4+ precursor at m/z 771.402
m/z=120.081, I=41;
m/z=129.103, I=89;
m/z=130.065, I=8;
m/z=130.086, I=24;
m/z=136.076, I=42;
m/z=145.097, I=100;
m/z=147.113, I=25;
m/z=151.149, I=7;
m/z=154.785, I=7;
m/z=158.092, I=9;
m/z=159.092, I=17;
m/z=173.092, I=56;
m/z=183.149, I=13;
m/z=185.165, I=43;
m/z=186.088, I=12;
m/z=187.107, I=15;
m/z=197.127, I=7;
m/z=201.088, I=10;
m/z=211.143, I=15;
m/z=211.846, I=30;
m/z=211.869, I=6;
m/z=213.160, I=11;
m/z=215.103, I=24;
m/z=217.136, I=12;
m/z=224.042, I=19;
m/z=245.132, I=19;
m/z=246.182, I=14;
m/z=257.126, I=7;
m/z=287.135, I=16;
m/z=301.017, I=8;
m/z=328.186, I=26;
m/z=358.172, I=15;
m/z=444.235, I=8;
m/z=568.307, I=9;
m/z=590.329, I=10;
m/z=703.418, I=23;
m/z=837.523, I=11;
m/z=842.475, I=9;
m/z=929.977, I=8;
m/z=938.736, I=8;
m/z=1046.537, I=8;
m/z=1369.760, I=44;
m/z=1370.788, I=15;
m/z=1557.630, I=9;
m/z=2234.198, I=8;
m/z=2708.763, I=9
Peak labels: 147.11 is y1 +K | 246.18 is y2 +V | 590.33 is y5 +SWA | 703.42 is y6 +L | 1369.76 is y12 | 173.09 is b2 +TA | 287.14 is b3 +N | 358.17 is b4 +A | 129.10 is y1-H2O | 130.09 is y1-NH3 | 145.10 is a2 | 158.09 is AN-CO internal | 183.15 is PL-CO internal | 185.17 is VL-CO internal | 186.09 is AN internal | 187.11 is DV-CO internal | 197.13 is VP internal | 211.14 is PL internal | 213.16 is VL internal | 215.10 is DV internal | 257.13 is ANA internal | 328.19 is DVL internal | 136.08 is imm. Y | 159.09 is imm. W
First choice: TANAAAGHDQAYSDIKVPLLEDVLSWAVK (good, 90%)
Modifications: none | Elemental formula: C138H216N36O44 | Calculated monoisotopic mass: 3081.5771 Da | Explained intensity: 71% | Backbone bonds with an ion: 8 of 28 | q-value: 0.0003 | Protein: Uncharacterized protein YqiK (yqiK, P54527) | Protein positions: 73-101 | Taxon: Bacillus subtilis | Order taken from the database: T1-A2, A5-V17, P18-V23, S25-A27

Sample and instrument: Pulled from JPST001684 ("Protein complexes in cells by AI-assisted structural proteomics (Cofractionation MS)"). Derived from Bacillus subtilis subsp. subtilis str. 168. Conditions of this sample: strain: 168. The enzyme used for digestion was trypsin. Source instrument: Q Exactive.